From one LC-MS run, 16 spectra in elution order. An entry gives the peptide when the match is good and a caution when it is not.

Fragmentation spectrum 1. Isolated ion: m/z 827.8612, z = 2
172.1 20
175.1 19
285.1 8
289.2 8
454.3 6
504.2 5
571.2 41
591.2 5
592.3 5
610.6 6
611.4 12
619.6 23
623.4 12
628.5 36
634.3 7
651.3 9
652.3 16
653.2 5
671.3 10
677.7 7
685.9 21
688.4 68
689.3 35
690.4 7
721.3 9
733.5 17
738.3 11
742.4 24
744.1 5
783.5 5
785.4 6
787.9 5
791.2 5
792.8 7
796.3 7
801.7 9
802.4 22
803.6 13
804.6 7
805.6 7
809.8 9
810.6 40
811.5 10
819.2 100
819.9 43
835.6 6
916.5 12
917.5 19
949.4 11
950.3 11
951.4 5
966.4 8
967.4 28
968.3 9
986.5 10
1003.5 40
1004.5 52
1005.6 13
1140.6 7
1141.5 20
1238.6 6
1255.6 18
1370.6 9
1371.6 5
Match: GNLDNHSN(deam)NPSNTNR - 0.65; else GNLDNHSNN(deam)PSNTNR - 0.30
Localization is not certain.
Matched peaks for the first candidate: 175.1 -> y1, 289.2 -> y2, 504.2 -> y4, 591.2 -> y5, 688.4 -> y6, 802.4 -> y7, 917.5 -> y8, 1004.5 -> y9, 1141.5 -> y10, 571.2 -> y10²⁺, 1255.6 -> y11, 628.5 -> y11²⁺, 1370.6 -> y12, 685.9 -> y12²⁺, 742.4 -> y13²⁺, 172.1 -> b2, 285.1 -> b3, 651.3 -> b6, 738.3 -> b7, 967.4 -> b9, 671.3 -> y6-NH3, 785.4 -> y7-NH3, 986.5 -> y9-H2O, 1238.6 -> y11-NH3, 733.5 -> y13-H2O²⁺, 634.3 -> b6-NH3, 721.3 -> b7-NH3, 949.4 -> b9-H2O, 623.4 -> a6, 819.2 -> p-H2O²⁺, 689.3 -> y6 M+1, 803.6 -> y7 M+1, 968.3 -> b9 M+1, 1005.6 -> y9 M+1, 1371.6 -> y12 M+1

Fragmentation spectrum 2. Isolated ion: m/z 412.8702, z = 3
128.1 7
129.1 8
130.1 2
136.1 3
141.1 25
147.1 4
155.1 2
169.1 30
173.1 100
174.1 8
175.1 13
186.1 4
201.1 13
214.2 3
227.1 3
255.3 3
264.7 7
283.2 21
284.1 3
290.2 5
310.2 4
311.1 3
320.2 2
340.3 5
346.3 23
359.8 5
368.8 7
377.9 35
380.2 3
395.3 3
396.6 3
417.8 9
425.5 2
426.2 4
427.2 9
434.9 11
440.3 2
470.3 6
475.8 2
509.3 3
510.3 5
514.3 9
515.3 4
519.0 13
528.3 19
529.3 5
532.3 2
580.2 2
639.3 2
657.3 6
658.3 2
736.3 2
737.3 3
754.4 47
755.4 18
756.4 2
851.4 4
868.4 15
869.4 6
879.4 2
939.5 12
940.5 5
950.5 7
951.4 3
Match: TVPANPQ(deam)THDR - 0.99
Modifications: deamidation on Q7 | Formula: C51H81N17O19
Matched peaks: 175.1 -> y1, 290.2 -> y2, 427.2 -> y3, 528.3 -> y4, 657.3 -> y5, 754.4 -> y6, 377.9 -> y6²⁺, 868.4 -> y7, 434.9 -> y7²⁺, 939.5 -> y8, 470.3 -> y8²⁺, 519.0 -> y9²⁺, 201.1 -> b2, 580.2 -> b6, 639.3 -> y5-H2O, 736.3 -> y6-H2O, 737.3 -> y6-NH3, 851.4 -> y7-NH3, 173.1 -> a2, 346.3 -> b7-H2O²⁺ or y9³⁺, 529.3 -> y4 M+1, 658.3 -> y5 M+1, 755.4 -> y6 M+1, 869.4 -> y7 M+1, 940.5 -> y8 M+1

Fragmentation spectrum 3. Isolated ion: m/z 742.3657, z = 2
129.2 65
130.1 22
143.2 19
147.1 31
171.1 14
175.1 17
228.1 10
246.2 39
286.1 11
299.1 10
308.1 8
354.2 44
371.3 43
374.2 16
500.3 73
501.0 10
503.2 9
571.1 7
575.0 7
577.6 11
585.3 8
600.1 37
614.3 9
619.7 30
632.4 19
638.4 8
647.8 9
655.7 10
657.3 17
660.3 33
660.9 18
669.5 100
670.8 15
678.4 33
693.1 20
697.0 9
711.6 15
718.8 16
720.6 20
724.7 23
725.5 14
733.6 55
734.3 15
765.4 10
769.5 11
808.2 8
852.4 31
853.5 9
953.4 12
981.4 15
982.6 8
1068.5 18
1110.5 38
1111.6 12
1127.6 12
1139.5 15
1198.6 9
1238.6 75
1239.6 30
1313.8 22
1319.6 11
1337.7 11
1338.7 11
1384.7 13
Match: VADSTQIDEEKVK with a sodium ion in place of a proton (+21.982 Da); the site is not settled - 0.90
Matched peaks: 147.1 -> y1, 246.2 -> y2, 374.2 -> y3, 503.2 -> y4, 632.4 -> y5, 769.5 -> y6, 1111.6 -> y9, 1198.6 -> y10, 600.1 -> y10²⁺, 1313.8 -> y11, 657.3 -> y11²⁺, 1384.7 -> y12, 693.1 -> y12²⁺, 171.1 -> b2, 286.1 -> b3, 852.4 -> b8, 981.4 -> b9, 1110.5 -> b10, 1238.6 -> b11, 1337.7 -> b12, 669.5 -> b12²⁺, 129.2 -> y1-H2O, 228.1 -> y2-H2O, 585.3 -> b6-NH3, 1319.6 -> b12-H2O, 143.2 -> a2, 953.4 -> a9, 733.6 -> p-H2O²⁺, 853.5 -> b8 M+1, 1239.6 -> b11 M+1, 1338.7 -> b12 M+1

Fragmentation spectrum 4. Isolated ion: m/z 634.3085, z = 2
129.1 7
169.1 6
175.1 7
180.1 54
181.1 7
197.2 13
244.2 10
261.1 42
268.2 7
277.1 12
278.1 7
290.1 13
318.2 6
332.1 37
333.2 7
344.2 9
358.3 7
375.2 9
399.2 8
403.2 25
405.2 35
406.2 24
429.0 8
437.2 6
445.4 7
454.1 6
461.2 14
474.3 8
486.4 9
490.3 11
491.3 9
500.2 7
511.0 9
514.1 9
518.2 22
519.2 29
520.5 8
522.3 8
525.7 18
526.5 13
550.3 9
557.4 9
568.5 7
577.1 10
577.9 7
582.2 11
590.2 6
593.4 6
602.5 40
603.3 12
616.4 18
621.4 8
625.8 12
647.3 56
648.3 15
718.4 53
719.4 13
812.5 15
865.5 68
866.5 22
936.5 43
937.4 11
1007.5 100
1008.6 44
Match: LM(ox)AAFAGESQAR - 0.99
Modifications: oxidation on M2 | Formula: C53H86N16O18S
Matched peaks: 175.1 -> y1, 461.2 -> y4, 590.2 -> y5, 647.3 -> y6, 718.4 -> y7, 865.5 -> y8, 936.5 -> y9, 1007.5 -> y10, 261.1 -> b2, 332.1 -> b3, 403.2 -> b4, 550.3 -> b5, 621.4 -> b6, 244.2 -> b2-NH3, 375.2 -> a4, 522.3 -> a5, 593.4 -> a6, 648.3 -> y6 M+1, 719.4 -> y7 M+1, 866.5 -> y8 M+1, 937.4 -> y9 M+1, 1008.6 -> y10 M+1

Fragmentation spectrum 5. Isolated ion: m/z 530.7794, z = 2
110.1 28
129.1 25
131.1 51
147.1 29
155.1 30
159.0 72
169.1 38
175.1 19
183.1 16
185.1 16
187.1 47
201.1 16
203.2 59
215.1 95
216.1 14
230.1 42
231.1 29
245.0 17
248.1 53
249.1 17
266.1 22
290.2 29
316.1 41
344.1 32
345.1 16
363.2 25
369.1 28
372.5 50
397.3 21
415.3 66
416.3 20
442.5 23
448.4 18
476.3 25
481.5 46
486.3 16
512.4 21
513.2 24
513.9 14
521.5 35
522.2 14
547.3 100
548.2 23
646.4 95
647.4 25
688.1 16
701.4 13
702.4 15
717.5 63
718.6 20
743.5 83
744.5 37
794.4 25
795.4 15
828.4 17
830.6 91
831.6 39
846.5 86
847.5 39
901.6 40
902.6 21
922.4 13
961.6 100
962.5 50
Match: VDEAVALDTK - 0.99
Modifications: none | Formula: C45H77N11O18
Matched peaks: 147.1 -> y1, 248.1 -> y2, 363.2 -> y3, 476.3 -> y4, 547.3 -> y5, 646.4 -> y6, 717.5 -> y7, 846.5 -> y8, 961.6 -> y9, 481.5 -> y9²⁺, 215.1 -> b2, 344.1 -> b3, 415.3 -> b4, 129.1 -> y1-H2O, 397.3 -> b4-H2O, 187.1 -> a2, 316.1 -> a3, 486.3 -> a5, 521.5 -> p-H2O²⁺, 416.3 -> b4 M+1, 548.2 -> y5 M+1, 647.4 -> y6 M+1, 718.6 -> y7 M+1, 847.5 -> y8 M+1, 962.5 -> y9 M+1

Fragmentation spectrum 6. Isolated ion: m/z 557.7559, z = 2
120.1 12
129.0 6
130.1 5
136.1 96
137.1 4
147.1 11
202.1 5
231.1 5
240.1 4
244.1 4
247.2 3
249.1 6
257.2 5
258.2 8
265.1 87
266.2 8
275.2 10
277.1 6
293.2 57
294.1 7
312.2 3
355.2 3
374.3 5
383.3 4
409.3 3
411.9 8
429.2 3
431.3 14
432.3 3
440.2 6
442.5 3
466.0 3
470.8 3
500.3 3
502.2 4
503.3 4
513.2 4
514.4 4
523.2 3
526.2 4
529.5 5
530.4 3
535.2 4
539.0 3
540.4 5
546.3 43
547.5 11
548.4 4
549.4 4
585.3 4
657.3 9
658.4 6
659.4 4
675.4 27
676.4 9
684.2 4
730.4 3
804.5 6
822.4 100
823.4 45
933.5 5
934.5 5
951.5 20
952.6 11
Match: YEFEN(deam)GVQK - 0.99
Modifications: deamidation on N5 | Formula: C50H71N11O18
Matched peaks: 147.1 -> y1, 275.2 -> y2, 374.3 -> y3, 431.3 -> y4, 546.3 -> y5, 675.4 -> y6, 822.4 -> y7, 411.9 -> y7²⁺, 951.5 -> y8, 293.2 -> b2, 440.2 -> b3, 257.2 -> y2-H2O, 258.2 -> y2-NH3, 657.3 -> y6-H2O, 804.5 -> y7-H2O, 933.5 -> y8-H2O, 934.5 -> y8-NH3, 265.1 -> a2, 120.1 -> Imm-F, 432.3 -> y4 M+1, 547.5 -> y5 M+1, 676.4 -> y6 M+1, 823.4 -> y7 M+1, 952.6 -> y8 M+1

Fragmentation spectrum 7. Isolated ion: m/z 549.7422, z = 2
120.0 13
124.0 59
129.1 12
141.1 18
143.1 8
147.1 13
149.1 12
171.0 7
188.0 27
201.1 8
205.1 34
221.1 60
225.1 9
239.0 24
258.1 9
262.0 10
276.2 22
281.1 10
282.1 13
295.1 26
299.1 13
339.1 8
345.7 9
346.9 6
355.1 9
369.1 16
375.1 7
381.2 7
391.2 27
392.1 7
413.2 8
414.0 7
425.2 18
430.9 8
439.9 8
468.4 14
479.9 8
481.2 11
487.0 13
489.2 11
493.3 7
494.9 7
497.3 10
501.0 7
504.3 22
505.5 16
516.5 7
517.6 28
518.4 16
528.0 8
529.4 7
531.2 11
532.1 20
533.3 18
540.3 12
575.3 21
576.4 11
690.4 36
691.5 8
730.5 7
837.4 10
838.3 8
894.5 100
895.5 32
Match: GM(ox)GFDALN(deam)EK - 0.99
Modifications: oxidation on M2 and deamidation on N8 | Formula: C46H71N11O18S
Matched peaks: 147.1 -> y1, 276.2 -> y2, 504.3 -> y4, 575.3 -> y5, 690.4 -> y6, 345.7 -> y6²⁺, 837.4 -> y7, 894.5 -> y8, 205.1 -> b2, 262.0 -> b3, 129.1 -> y1-H2O, 381.2 -> a4, 391.2 -> y3 or b4-H2O, 120.0 -> Imm-F, 691.5 -> y6 M+1, 895.5 -> y8 M+1

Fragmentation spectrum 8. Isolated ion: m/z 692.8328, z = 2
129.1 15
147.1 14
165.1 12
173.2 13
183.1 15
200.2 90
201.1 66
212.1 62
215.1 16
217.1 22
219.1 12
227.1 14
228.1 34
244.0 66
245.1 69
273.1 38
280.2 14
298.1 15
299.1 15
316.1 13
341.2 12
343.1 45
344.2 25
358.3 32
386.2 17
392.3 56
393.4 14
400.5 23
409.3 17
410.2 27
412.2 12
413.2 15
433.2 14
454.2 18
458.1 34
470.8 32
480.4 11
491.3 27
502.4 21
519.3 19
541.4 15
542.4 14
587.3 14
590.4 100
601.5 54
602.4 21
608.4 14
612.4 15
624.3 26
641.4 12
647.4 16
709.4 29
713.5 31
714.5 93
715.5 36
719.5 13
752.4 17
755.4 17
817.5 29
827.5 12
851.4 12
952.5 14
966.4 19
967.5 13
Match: VTPNPTVDQVDEA - 0.85
Modifications: none | Formula: C58H93N15O24
Matched peaks: 219.1 -> y2, 433.2 -> y4, 298.1 -> b3, 412.2 -> b4, 709.4 -> b7, 952.5 -> b9, 316.1 -> y3-H2O, 183.1 -> b2-H2O, 280.2 -> b3-H2O, 491.3 -> b5-H2O, 173.2 -> a2

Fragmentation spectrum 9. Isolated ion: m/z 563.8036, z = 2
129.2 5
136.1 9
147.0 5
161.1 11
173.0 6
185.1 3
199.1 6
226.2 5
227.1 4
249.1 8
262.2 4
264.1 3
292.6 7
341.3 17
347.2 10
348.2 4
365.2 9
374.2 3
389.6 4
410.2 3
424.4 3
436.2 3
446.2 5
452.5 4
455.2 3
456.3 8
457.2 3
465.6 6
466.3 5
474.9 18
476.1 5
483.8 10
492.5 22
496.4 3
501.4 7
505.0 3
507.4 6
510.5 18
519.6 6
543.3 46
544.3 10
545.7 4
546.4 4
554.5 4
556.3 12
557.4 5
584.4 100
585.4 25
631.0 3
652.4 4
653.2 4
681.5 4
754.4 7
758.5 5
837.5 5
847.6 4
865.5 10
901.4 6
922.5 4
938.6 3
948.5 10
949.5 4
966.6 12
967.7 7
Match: RWLQPPSTAA - 0.99
Modifications: none | Formula: C51H79N15O14
Matched peaks: 161.1 -> y2, 262.2 -> y3, 446.2 -> y5, 543.3 -> y6, 456.3 -> b3, 584.4 -> b4, 681.5 -> b5, 341.3 -> b5²⁺, 865.5 -> b7, 966.6 -> b8, 483.8 -> b8²⁺, 847.6 -> b7-H2O, 948.5 -> b8-H2O, 474.9 -> b8-H2O²⁺, 510.5 -> b9-H2O²⁺, 129.2 -> a1, 556.3 -> a4, 837.5 -> a7, 938.6 -> a8, 457.2 -> b3 M+1, 544.3 -> y6 M+1, 585.4 -> b4 M+1, 967.7 -> b8 M+1

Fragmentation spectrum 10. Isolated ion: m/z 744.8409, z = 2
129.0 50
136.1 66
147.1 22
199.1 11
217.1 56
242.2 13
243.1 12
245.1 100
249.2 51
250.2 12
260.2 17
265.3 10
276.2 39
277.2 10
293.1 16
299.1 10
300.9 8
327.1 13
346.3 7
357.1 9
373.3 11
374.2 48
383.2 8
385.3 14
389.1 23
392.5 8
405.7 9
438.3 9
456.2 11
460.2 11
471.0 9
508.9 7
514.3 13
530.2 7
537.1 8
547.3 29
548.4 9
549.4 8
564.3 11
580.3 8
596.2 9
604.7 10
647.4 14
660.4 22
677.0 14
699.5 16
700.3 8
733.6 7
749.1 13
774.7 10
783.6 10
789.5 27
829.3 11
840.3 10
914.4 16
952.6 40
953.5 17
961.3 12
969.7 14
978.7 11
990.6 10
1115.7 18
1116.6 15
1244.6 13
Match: DQ(deam)EYYEISAIKE - 0.98
Modifications: deamidation on Q2 | Formula: C66H97N13O26
Matched peaks: 276.2 -> y2, 460.2 -> y4, 547.3 -> y5, 660.4 -> y6, 789.5 -> y7, 952.6 -> y8, 1115.7 -> y9, 1244.6 -> y10, 245.1 -> b2, 374.2 -> b3, 537.1 -> b4, 700.3 -> b5, 829.3 -> b6, 530.2 -> y5-NH3, 357.1 -> b3-NH3, 217.1 -> a2, 346.3 -> a3, 914.4 -> a7, 136.1 -> Imm-Y, 548.4 -> y5 M+1, 953.5 -> y8 M+1, 1116.6 -> y9 M+1

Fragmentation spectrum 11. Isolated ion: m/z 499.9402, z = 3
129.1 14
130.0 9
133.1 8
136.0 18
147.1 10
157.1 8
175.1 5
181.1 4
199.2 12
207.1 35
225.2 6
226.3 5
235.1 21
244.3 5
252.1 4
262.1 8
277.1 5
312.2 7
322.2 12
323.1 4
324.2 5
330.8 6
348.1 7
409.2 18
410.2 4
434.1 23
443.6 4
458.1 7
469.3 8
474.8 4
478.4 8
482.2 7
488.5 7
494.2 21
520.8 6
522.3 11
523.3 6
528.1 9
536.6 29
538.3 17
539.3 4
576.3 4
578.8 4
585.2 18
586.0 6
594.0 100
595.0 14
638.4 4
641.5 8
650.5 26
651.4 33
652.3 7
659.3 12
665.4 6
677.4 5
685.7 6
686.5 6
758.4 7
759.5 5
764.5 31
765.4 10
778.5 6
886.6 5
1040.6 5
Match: (fo)-VAIDANKVHIFDK - 0.80
Matched peaks: 147.1 -> y1, 262.1 -> y2, 409.2 -> y3, 522.3 -> y4, 659.3 -> y5, 758.4 -> y6, 886.6 -> y7, 594.0 -> y10²⁺, 650.5 -> y11²⁺, 434.1 -> y11³⁺, 199.2 -> b2, 312.2 -> b3, 129.1 -> y1-H2O, 181.1 -> b2-H2O, 536.6 -> y9²⁺ or b10-H2O²⁺, 641.5 -> y11-H2O²⁺ or y5-H2O, 494.2 -> p-H2O³⁺, 410.2 -> y3 M+1

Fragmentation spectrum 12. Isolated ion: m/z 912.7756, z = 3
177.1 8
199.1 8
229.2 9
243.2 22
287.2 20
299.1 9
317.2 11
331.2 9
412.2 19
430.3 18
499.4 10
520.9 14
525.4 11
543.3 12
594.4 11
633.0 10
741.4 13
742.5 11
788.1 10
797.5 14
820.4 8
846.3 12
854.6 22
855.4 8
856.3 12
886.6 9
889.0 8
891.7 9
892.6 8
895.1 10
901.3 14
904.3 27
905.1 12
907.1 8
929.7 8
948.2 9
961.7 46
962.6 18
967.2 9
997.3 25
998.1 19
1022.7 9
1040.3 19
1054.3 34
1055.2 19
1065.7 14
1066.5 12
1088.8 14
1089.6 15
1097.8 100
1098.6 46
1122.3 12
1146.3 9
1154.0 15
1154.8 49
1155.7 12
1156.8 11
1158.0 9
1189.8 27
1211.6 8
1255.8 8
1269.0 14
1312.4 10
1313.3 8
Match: LSGTALSNADVNGD(-h2o)GQVDALDFATM(ox)KK - 0.70; else LSGTALSNADVNGDGQVD(-h2o)ALDFATM(ox)KK - 0.05
Localization is not certain.
Matched peaks for the first candidate: 594.4 -> y5, 741.4 -> y6, 856.3 -> y7, 520.9 -> y9²⁺, 854.6 -> y16²⁺, 904.3 -> y17²⁺, 961.7 -> y18²⁺, 997.3 -> y19²⁺, 1054.3 -> y20²⁺, 1097.8 -> y21²⁺, 1154.0 -> y22²⁺, 1189.8 -> y23²⁺, 1269.0 -> y25²⁺, 1312.4 -> y26²⁺, 430.3 -> b5, 543.3 -> b6, 412.2 -> b5-H2O, 525.4 -> b6-H2O, 331.2 -> a4, 797.5 -> y15²⁺ or b9-H2O, 907.1 -> p-H2O³⁺

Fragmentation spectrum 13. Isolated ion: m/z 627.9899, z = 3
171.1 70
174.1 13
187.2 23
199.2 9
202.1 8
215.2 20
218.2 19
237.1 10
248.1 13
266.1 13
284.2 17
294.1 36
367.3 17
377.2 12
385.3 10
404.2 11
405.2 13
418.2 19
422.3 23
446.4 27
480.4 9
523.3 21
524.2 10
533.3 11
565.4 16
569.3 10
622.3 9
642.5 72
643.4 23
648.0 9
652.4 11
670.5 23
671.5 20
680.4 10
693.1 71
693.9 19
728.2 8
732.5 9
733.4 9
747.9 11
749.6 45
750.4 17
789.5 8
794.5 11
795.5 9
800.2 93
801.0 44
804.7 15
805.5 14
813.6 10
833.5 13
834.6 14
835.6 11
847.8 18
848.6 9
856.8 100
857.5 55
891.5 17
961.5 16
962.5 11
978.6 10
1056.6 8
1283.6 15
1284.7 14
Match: AVLTITPADSPNFDSIAK with a sodium ion in place of a proton (+21.982 Da) (unlocalised) - 0.90
Matched peaks: 218.2 -> y2, 418.2 -> y4, 533.3 -> y5, 680.4 -> y6, 794.5 -> y7, 891.5 -> y8, 446.4 -> y8²⁺, 978.6 -> y9, 1283.6 -> y12, 642.5 -> y12²⁺, 693.1 -> y13²⁺, 749.6 -> y14²⁺, 800.2 -> y15²⁺, 856.8 -> y16²⁺, 171.1 -> b2, 284.2 -> b3, 385.3 -> b4, 961.5 -> y9-NH3, 367.3 -> b4-H2O, 622.3 -> p-H2O³⁺, 962.5 -> y9-NH3 M+1, 1284.7 -> y12 M+1

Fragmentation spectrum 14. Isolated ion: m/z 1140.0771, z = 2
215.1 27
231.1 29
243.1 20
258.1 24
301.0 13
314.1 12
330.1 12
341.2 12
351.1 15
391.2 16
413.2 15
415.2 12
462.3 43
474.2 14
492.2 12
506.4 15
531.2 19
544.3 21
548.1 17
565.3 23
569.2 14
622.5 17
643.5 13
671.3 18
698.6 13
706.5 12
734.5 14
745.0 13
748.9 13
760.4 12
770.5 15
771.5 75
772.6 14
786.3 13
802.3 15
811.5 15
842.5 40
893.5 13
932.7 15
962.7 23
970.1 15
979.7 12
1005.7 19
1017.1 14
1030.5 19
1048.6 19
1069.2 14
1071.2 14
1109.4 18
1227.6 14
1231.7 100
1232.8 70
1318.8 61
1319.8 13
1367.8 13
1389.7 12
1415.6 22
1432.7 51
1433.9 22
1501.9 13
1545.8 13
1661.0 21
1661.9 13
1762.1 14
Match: LESTSTDINSPEYAPIVALMK - 0.99
Modifications: none | Formula: C100H163N23O35S
Matched peaks: 391.2 -> y3, 462.3 -> y4, 771.5 -> y7, 842.5 -> y8, 1005.7 -> y9, 1231.7 -> y11, 1318.8 -> y12, 1432.7 -> y13, 1545.8 -> y14, 1661.0 -> y15, 1762.1 -> y16, 243.1 -> b2, 330.1 -> b3, 734.5 -> b7, 1048.6 -> b10, 544.3 -> y5-NH3, 413.2 -> b4-H2O, 1030.5 -> b10-H2O, 215.1 -> a2, 706.5 -> a7, 772.6 -> y7 M+1, 1232.8 -> y11 M+1, 1319.8 -> y12 M+1, 1433.9 -> y13 M+1, 1661.9 -> y15 M+1

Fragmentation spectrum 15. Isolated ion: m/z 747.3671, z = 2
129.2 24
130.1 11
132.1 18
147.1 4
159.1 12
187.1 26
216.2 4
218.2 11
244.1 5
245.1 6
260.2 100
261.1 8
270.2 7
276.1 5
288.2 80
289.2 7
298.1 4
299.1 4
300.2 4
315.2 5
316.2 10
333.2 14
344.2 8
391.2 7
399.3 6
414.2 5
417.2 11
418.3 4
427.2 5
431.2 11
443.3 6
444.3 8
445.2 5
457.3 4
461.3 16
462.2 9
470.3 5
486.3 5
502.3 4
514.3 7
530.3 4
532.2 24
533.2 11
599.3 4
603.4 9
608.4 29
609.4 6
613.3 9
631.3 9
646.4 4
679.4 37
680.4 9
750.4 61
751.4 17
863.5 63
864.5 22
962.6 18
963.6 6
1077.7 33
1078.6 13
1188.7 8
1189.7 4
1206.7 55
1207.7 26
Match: TWEDVIAAFQN(deam)AK - 0.90; else TWEDVIAAFQ(deam)NAK - 0.05
Localization is not certain.
Modifications: deamidation on N11 | Formula: C68H100N16O22
Matched peaks for the first candidate: 147.1 -> y1, 218.2 -> y2, 333.2 -> y3, 461.3 -> y4, 608.4 -> y5, 679.4 -> y6, 750.4 -> y7, 863.5 -> y8, 962.6 -> y9, 1077.7 -> y10, 1206.7 -> y11, 288.2 -> b2, 417.2 -> b3, 532.2 -> b4, 631.3 -> b5, 129.2 -> y1-H2O, 315.2 -> y3-H2O, 316.2 -> y3-NH3, 443.3 -> y4-H2O, 444.3 -> y4-NH3, 530.3 -> y10-H2O²⁺, 1188.7 -> y11-H2O, 270.2 -> b2-H2O, 399.3 -> b3-H2O, 514.3 -> b4-H2O, 613.3 -> b5-H2O, 260.2 -> a2, 603.4 -> a5, 159.1 -> Imm-W, 418.3 -> b3 M+1, 533.2 -> b4 M+1, 609.4 -> y5 M+1, 680.4 -> y6 M+1, 751.4 -> y7 M+1, 864.5 -> y8 M+1, 963.6 -> y9 M+1, 1078.6 -> y10 M+1, 1207.7 -> y11 M+1

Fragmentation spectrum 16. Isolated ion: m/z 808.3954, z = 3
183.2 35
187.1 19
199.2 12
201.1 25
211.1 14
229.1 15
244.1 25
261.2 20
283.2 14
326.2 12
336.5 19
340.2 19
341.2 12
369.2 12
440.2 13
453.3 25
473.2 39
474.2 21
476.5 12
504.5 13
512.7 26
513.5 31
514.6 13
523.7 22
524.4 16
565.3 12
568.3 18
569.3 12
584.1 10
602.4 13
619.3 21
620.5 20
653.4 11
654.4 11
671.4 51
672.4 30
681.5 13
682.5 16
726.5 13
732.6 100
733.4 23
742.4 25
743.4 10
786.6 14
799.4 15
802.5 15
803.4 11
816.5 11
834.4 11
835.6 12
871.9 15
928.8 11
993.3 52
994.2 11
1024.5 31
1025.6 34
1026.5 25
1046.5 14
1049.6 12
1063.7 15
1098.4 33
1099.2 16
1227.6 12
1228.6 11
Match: LDPIEISFFISDPGQAPTPDNK with a sodium ion in place of a proton (+21.982 Da); the site is not settled - 0.40
Matched peaks: 261.2 -> y2, 473.2 -> y4, 671.4 -> y6, 742.4 -> y7, 1024.5 -> y10, 871.9 -> y16²⁺, 993.3 -> y18²⁺, 1049.6 -> y19²⁺, 1098.4 -> y20²⁺, 229.1 -> b2, 326.2 -> b3, 568.3 -> b5, 244.1 -> y2-NH3, 211.1 -> b2-H2O, 201.1 -> a2, 653.4 -> y6-H2O or a6, 681.5 -> y13²⁺ or b6, 802.5 -> p-H2O³⁺, 743.4 -> y7 M+1

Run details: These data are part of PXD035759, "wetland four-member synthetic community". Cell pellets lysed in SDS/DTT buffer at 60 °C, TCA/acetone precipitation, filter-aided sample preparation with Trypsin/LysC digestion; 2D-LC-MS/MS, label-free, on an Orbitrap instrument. The sample: organism: Ruminiclostridium cellulolyticum + Desulfovibrio vulgaris + Methanospirillum hungatei + Methanosaeta concilii; strain: H10 + Hildenborough + JF-1 + GP6; material: cells (quad-culture cell pellet); medium: modified VM medium with 10 g/L cellulose. Peptides were produced with trypsin as the protease. Spectra from LTQ Orbitrap Elite, fragmentation method HCD. Fragment masses are of low resolution, good to about 0.5 m/z.